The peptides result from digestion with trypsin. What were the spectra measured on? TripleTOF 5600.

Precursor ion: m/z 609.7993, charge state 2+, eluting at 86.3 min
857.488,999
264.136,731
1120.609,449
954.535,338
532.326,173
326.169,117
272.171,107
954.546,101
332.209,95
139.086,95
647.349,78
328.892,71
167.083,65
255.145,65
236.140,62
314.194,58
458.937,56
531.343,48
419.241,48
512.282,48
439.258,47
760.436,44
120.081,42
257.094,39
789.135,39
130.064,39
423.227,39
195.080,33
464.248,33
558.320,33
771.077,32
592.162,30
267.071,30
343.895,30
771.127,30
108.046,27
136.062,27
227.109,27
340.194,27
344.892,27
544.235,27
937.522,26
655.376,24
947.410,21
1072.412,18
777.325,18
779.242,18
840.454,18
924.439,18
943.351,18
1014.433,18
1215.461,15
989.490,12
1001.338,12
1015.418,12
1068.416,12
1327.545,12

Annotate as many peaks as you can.
272.171 is y2, 419.241 is y3, 532.326 is y4, 647.349 is y5, 760.436 is y6, 857.488 is y7, 954.546 is y8, 947.410 is b8, 255.145 is y2-17, 840.454 is y7-17, 937.522 is y8-17, 167.083 is b2-98, 264.136 is b3-98, 326.169 is PID internal, 423.227 is PPID internal, 439.258 is PIDL internal, 120.081 is imm(F)

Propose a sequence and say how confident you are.
S[Phospho]PPPIDLFPR
Chance of being right: 99%

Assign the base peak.
That peak, m/z 857.488, is y7: the last 7 residues (PIDLFPR), charge 1+.

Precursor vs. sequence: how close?
Calculated m/z 609.7996 implies an error of -0.4 ppm.